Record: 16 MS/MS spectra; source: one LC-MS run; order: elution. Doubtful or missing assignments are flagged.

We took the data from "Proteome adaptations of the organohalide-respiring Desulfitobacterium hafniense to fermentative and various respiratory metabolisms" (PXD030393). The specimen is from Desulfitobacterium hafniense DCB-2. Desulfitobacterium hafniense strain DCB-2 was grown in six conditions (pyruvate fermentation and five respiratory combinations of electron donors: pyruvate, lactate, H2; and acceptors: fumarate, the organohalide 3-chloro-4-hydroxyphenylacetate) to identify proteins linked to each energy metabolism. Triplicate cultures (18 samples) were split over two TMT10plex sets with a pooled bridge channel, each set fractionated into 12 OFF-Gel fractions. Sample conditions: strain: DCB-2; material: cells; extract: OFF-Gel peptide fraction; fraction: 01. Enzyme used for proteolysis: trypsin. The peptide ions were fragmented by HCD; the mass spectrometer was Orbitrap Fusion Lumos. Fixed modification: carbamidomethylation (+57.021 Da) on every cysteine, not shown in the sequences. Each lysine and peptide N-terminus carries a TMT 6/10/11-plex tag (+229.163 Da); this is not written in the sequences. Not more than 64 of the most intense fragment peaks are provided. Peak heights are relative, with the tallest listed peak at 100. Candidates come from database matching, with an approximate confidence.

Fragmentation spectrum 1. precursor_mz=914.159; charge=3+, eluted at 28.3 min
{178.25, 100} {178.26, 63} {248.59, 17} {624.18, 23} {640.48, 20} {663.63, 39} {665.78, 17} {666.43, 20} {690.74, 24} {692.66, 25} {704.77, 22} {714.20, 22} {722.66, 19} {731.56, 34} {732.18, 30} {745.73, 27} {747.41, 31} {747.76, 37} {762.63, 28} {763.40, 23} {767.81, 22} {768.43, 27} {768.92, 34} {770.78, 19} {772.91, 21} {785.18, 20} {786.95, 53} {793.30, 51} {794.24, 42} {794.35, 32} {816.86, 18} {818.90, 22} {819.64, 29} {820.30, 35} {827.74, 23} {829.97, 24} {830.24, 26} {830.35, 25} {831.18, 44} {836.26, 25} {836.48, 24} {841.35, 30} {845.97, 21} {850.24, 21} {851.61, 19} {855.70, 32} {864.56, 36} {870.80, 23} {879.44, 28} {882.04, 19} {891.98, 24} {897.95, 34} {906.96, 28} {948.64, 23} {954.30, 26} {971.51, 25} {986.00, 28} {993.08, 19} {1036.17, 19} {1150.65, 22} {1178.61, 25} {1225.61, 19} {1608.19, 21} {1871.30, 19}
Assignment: no peptide assigned
Measured neutral mass: 2739.455 Da

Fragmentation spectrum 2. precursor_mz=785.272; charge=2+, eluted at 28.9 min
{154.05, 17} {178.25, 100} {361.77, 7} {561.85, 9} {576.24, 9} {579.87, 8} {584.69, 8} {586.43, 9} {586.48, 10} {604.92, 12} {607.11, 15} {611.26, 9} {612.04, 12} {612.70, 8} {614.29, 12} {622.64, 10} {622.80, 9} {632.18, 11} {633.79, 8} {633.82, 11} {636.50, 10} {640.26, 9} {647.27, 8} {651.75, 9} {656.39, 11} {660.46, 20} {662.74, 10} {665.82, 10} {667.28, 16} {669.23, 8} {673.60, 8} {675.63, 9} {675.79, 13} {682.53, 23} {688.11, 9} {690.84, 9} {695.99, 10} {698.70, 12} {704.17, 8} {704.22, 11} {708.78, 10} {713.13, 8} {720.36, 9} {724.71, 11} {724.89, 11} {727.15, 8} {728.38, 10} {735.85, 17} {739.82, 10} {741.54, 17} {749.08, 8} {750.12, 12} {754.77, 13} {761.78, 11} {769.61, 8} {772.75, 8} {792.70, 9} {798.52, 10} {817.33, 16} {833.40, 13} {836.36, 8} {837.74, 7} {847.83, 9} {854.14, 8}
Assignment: unknown
Measured neutral mass: 1568.529 Da

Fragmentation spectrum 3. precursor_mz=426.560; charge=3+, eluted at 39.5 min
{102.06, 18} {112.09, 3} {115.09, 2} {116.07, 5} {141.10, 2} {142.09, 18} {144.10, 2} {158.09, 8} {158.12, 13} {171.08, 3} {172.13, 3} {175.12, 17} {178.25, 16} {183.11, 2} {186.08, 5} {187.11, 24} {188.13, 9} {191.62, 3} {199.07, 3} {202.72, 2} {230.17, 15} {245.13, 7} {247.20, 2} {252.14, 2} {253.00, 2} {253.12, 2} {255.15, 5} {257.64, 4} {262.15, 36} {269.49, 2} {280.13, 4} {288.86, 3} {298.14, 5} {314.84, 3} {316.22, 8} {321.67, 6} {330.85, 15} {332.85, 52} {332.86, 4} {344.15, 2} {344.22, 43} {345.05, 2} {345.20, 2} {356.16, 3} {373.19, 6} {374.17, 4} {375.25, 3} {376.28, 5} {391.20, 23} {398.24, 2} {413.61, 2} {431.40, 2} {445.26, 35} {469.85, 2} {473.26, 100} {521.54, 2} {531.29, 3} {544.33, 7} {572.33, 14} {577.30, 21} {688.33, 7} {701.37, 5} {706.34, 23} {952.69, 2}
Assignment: no peptide assigned
Measured neutral mass: 1276.658 Da

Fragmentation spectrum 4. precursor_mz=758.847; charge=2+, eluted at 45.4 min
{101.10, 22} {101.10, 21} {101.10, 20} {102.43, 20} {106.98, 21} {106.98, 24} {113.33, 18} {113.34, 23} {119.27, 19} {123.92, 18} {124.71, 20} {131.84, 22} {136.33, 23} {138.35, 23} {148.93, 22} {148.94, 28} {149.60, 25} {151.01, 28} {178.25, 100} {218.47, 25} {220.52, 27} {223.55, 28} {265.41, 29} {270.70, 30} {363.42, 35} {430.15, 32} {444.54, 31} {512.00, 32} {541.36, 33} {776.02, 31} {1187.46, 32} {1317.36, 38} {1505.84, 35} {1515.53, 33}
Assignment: no reliable match
Measured neutral mass: 1515.679 Da

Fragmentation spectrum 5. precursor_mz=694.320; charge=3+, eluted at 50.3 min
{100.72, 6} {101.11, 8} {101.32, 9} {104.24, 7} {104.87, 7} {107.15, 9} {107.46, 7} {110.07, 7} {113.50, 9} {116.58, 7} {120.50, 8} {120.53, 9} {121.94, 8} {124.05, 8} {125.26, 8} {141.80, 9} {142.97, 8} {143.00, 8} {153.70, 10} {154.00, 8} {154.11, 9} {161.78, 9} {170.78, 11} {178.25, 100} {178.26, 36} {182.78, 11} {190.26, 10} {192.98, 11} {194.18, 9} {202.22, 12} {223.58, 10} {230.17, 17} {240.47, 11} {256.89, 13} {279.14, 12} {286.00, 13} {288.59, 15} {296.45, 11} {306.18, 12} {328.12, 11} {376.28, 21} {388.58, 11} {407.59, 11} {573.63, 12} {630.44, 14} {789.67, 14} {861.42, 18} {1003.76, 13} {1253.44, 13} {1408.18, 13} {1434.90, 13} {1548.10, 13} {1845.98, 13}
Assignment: unidentified
Measured neutral mass: 2079.938 Da

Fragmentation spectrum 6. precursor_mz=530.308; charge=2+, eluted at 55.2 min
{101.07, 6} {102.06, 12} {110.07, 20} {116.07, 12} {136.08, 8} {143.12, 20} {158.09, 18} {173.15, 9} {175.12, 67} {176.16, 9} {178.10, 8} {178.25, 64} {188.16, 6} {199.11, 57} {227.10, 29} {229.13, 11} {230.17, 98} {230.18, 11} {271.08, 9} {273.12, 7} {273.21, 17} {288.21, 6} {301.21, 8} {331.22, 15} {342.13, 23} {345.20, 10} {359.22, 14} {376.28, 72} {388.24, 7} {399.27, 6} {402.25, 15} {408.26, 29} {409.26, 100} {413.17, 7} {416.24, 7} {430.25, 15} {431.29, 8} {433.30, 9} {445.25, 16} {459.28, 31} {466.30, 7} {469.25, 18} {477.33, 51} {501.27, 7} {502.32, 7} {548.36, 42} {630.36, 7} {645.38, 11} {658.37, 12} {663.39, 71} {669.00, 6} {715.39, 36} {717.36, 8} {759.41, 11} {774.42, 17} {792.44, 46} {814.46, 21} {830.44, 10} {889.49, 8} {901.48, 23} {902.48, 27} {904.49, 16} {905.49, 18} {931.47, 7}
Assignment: AEVEGVAR (90%)
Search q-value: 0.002
Measured neutral mass: 1058.601 Da
Ion assignments:
{101.07, 6} [?] {102.06, 12} [imm(E)] {110.07, 20} [?] {116.07, 12} [?] {136.08, 8} [?] {143.12, 20} [?] {158.09, 18} [y1-17] {173.15, 9} [?] {175.12, 67} [y1] {176.16, 9} [?] {178.10, 8} [?] {178.25, 64} [?] {188.16, 6} [?] {199.11, 57} [?] {227.10, 29} [?] {229.13, 11} [y2-17] {230.17, 98} [whole tag] {230.18, 11} [?] {271.08, 9} [?] {273.12, 7} [?] {273.21, 17} [a1] {288.21, 6} [?] {301.21, 8} [b1] {331.22, 15} [?] {342.13, 23} [?] {345.20, 10} [?] {359.22, 14} [?] {376.28, 72} [?] {388.24, 7} [?] {399.27, 6} [?] {402.25, 15} [y4] {408.26, 29} [?] {409.26, 100} [?] {413.17, 7} [?] {416.24, 7} [?] {430.25, 15} [b2] {431.29, 8} [?] {433.30, 9} [?] {445.25, 16} [?] {459.28, 31} [?] {466.30, 7} [?] {469.25, 18} [?] {477.33, 51} [?] {501.27, 7} [?] {502.32, 7} [?] {548.36, 42} [?] {630.36, 7} [y6] {645.38, 11} [?] {658.37, 12} [b4] {663.39, 71} [?] {669.00, 6} [?] {715.39, 36} [b5] {717.36, 8} [?] {759.41, 11} [y7] {774.42, 17} [?] {792.44, 46} [?] {814.46, 21} [b6] {830.44, 10} [?] {889.49, 8} [?] {901.48, 23} [?] {902.48, 27} [?] {904.49, 16} [?] {905.49, 18} [?] {931.47, 7} [?]

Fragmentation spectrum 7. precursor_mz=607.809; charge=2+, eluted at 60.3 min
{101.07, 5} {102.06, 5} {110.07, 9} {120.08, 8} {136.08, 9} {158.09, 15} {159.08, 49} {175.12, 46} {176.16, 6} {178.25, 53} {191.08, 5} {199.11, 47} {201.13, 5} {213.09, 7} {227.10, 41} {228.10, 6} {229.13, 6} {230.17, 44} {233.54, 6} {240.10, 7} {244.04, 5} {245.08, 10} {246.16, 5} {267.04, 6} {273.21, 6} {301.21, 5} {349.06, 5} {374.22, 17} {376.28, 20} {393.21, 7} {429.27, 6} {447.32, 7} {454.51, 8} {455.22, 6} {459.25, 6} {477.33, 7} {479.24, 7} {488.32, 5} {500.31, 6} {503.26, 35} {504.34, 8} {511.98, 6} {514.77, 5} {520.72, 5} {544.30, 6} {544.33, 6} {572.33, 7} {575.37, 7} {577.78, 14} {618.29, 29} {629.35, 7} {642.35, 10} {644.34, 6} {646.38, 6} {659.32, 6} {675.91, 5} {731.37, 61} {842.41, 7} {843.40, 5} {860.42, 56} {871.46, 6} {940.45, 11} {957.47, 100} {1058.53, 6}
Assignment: none found
Measured neutral mass: 1213.603 Da

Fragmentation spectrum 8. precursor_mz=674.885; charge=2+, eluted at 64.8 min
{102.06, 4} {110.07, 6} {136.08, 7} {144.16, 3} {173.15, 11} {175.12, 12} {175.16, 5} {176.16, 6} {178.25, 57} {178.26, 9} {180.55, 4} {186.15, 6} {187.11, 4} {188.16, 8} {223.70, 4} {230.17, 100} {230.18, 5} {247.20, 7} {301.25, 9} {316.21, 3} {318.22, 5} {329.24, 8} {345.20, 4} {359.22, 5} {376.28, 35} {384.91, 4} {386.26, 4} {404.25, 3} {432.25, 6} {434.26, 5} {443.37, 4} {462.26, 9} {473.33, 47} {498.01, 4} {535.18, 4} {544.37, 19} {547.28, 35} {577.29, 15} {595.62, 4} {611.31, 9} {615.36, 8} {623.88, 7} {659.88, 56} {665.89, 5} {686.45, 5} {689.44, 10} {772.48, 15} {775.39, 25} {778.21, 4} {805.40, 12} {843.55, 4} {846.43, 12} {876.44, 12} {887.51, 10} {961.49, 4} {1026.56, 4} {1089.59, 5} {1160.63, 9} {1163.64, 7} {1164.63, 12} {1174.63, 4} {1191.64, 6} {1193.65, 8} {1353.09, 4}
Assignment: unassigned
Measured neutral mass: 1347.755 Da

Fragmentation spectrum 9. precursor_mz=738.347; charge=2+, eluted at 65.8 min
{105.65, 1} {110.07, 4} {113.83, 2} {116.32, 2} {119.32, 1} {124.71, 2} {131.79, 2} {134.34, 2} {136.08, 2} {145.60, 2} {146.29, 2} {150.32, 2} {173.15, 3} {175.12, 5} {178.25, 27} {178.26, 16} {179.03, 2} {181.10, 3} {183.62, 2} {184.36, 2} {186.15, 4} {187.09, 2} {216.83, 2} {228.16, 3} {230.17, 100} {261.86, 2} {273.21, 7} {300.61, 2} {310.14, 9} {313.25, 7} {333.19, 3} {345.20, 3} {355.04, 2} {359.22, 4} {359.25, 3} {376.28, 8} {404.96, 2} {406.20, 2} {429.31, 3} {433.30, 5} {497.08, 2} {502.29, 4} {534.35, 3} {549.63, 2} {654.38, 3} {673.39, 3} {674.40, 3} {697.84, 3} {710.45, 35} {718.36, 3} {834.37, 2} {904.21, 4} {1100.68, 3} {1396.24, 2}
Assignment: unknown
Measured neutral mass: 1474.679 Da

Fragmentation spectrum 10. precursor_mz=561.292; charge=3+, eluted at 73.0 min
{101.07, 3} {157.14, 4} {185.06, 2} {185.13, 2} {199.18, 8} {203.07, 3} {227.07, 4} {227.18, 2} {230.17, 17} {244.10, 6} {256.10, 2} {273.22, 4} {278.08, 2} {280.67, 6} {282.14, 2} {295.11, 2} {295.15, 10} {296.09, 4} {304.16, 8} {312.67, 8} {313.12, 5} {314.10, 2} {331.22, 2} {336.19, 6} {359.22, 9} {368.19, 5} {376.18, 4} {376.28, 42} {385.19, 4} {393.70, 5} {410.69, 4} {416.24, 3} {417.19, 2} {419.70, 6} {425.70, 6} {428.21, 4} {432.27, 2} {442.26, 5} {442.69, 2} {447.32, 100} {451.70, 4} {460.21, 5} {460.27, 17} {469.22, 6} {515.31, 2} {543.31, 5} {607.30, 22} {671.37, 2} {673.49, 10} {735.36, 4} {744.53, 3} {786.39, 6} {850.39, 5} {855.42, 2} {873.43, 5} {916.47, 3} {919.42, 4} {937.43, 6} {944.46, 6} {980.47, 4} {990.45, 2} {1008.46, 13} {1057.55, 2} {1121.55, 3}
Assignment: no confident match
Measured neutral mass: 1680.854 Da

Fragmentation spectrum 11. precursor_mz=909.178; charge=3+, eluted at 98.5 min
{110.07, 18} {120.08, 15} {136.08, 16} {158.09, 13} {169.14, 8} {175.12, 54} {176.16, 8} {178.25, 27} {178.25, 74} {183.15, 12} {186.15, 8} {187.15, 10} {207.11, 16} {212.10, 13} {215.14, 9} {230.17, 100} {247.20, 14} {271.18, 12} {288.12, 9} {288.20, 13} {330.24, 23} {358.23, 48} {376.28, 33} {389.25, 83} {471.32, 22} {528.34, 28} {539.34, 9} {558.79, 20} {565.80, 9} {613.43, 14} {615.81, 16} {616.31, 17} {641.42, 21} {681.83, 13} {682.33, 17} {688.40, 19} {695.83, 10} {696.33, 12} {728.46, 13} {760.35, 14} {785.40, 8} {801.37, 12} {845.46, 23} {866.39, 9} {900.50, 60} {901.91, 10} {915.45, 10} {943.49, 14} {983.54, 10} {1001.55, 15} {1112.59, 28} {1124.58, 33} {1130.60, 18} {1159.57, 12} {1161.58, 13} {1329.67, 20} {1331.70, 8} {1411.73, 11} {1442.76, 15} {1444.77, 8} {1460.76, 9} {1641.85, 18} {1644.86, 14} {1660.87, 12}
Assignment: unknown
Measured neutral mass: 2724.512 Da

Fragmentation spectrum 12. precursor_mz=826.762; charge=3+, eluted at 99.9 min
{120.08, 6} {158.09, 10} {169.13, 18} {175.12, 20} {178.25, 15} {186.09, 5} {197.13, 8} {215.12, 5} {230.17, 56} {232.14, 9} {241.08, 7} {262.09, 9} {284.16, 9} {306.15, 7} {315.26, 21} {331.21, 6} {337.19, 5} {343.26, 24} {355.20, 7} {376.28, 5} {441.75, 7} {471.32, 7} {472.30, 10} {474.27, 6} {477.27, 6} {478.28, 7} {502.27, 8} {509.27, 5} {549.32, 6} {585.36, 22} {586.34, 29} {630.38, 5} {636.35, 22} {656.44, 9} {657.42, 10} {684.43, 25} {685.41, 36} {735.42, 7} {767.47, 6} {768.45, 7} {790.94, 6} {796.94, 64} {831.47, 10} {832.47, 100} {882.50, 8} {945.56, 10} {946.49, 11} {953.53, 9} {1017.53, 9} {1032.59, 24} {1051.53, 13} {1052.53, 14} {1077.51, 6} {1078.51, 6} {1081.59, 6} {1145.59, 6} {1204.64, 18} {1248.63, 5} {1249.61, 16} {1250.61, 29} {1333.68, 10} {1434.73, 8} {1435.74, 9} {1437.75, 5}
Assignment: none found
Measured neutral mass: 2477.264 Da

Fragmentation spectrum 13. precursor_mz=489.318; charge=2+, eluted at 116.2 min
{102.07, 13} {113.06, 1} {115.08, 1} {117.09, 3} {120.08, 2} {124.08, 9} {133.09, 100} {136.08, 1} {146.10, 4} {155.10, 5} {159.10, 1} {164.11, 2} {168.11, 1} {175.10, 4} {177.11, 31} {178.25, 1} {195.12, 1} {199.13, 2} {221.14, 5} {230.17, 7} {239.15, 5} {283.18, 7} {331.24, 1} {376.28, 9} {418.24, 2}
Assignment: unidentified
Measured neutral mass: 976.621 Da

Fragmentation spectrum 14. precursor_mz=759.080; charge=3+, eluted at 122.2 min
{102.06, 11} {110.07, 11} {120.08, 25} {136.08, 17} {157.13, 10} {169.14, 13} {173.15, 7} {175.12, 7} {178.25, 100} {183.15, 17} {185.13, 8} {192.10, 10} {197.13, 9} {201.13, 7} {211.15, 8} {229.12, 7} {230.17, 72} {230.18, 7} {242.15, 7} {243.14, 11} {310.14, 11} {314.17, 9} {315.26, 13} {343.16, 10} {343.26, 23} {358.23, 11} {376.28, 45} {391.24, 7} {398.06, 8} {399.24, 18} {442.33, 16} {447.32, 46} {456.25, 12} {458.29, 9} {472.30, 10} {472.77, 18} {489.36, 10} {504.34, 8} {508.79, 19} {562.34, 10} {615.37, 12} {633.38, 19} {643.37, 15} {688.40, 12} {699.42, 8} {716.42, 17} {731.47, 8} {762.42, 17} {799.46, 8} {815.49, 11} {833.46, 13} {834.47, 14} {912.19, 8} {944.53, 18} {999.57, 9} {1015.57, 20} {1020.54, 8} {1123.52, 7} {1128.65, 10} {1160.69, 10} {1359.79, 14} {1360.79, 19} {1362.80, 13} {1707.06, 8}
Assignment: not identified
Measured neutral mass: 2274.218 Da

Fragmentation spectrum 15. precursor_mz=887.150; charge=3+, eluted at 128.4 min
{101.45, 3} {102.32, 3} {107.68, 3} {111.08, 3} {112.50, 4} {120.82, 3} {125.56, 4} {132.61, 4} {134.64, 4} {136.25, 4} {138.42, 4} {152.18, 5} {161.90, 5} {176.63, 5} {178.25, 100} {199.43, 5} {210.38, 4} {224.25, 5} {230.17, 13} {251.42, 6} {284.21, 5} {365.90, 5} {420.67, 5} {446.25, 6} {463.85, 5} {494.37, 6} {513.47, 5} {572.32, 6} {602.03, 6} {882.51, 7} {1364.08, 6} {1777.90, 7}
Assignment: no peptide assigned
Measured neutral mass: 2658.428 Da

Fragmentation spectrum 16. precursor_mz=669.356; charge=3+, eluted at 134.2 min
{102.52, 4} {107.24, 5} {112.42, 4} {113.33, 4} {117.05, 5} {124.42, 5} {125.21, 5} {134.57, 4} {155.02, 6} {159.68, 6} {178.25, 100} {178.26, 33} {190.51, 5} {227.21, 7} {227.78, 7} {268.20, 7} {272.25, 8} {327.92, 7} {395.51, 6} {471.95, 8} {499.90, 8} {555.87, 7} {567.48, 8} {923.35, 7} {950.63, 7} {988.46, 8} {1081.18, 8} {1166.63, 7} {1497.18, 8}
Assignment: none found
Measured neutral mass: 2005.046 Da